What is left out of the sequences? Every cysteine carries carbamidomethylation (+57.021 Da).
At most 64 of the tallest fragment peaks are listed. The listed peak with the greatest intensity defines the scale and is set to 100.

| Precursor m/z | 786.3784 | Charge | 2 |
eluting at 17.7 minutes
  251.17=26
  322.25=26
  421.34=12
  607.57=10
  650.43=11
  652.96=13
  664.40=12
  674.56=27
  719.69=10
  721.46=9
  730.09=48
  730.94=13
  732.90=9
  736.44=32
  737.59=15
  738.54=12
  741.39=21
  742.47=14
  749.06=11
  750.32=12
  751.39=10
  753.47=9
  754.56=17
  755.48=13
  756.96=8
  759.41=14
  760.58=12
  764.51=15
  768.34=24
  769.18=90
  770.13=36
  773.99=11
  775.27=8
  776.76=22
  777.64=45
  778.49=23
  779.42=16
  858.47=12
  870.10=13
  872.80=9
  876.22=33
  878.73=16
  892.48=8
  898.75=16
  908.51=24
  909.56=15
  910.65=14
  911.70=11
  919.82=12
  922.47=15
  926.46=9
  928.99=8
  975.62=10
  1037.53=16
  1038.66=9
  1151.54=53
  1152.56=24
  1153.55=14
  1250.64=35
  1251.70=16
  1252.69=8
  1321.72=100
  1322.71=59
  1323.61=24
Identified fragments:
mz,ion
251.17,b2
322.25,b3
421.34,b4
650.43,y5
664.40,b6
730.09,y12²⁺
777.64,precursor-H2O²⁺
779.42,y6
908.51,y7
909.56,y7 isotope
922.47,b8
1037.53,y8
1038.66,y8 isotope
1151.54,y9
1152.56,y9 isotope
1250.64,y10
1251.70,y10 isotope
1321.72,y11
1322.71,y11 isotope
Peptide call: LHAVNEEECTTLR (high, 99%)
Mods: only the fixed ones | Monoisotopic mass: 1570.7410 Da | Precursor mass error: +0.8 ppm | Matched intensity: 43% | Backbone bonds with an ion: 8 of 12 | Residues whose order the peaks leave open: C9-R13

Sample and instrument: Sample origin: Rattus norvegicus. Sample conditions: material: neonatal rat cardiomyocytes, membrane protein fraction. Digestion enzyme: trypsin. MS used: Orbitrap Fusion Lumos. Fragment tolerance: 0.5 m/z.